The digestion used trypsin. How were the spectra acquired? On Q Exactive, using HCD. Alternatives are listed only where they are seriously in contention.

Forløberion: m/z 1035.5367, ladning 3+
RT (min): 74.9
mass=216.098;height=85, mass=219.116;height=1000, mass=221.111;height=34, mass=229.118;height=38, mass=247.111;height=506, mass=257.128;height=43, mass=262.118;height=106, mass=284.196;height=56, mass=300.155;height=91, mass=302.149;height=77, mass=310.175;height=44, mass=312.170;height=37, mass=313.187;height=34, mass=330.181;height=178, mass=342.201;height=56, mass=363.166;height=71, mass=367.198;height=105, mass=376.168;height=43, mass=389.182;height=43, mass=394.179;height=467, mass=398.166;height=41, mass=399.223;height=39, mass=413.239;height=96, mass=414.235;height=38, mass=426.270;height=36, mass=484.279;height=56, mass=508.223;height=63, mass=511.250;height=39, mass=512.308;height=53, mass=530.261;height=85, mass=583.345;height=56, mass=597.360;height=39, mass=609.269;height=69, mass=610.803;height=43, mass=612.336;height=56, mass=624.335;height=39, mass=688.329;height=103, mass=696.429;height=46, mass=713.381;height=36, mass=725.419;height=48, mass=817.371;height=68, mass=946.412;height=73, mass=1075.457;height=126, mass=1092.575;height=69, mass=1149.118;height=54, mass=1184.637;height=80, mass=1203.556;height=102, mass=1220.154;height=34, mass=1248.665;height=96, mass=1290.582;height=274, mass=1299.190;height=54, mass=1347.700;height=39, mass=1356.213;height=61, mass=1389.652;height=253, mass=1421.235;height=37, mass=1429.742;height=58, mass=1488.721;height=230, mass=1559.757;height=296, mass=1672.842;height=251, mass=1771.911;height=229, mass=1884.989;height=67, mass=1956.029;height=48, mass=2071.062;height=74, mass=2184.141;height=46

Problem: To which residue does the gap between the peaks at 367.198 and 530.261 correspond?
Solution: That is a gap of 163.063, so it matches tyrosine (Y) (residue mass 163.063).

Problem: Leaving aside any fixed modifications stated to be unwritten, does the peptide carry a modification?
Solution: Yes. To be listed: oxidation on M1.

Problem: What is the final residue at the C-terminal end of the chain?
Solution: K, that is, lysine.

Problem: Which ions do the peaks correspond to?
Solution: 216.098 [int NT], 219.116 [a2], 229.118 [int LD], 247.111 [b2], 262.118 [int FN], 284.196 [int AIV], 300.155 [int LDA], 310.175 [y2], 313.187 [int GAAL], 330.181 [b3-CH4SO], 342.201 [int LLD], 363.166 [int FNT], 367.198 [y3], 376.168 [b3-H2O], 394.179 [b3], 399.223 [int DAIV], 413.239 [int ALLD], 508.223 [b4], 530.261 [y4], 609.269 [b5], 688.329 [y6], 817.371 [y7], 946.412 [y8], 1075.457 [y9], 1092.575 [y20++], 1149.118 [y21++], 1184.637 [y22++], 1203.556 [y10], 1220.154 [y23++], 1248.665 [y24++], 1290.582 [y11], 1299.190 [y25++], 1347.700 [y26-NH3++], 1356.213 [y26++], 1389.652 [y12], 1421.235 [y27-NH3++], 1429.742 [y27++], 1488.721 [y13], 1559.757 [y14], 1672.842 [y15], 1771.911 [y16], 1884.989 [y17], 1956.029 [y18], 2071.062 [y19], 2184.141 [y20]

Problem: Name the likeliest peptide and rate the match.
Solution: M[+15.9949]VFNTGAALLDAIVLAVVSKEEEGTYGYK
Conf.: confident, 99%

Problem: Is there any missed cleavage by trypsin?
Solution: 1, on the C-terminal side of K20.

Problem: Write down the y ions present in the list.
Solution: y2, y3, y4, y6, y7, y8, y9, y10, y11, y12, y13, y14, y15, y16, y17, y18, y19, y20, y21, y22, y23, y24, y25, y26 and y27.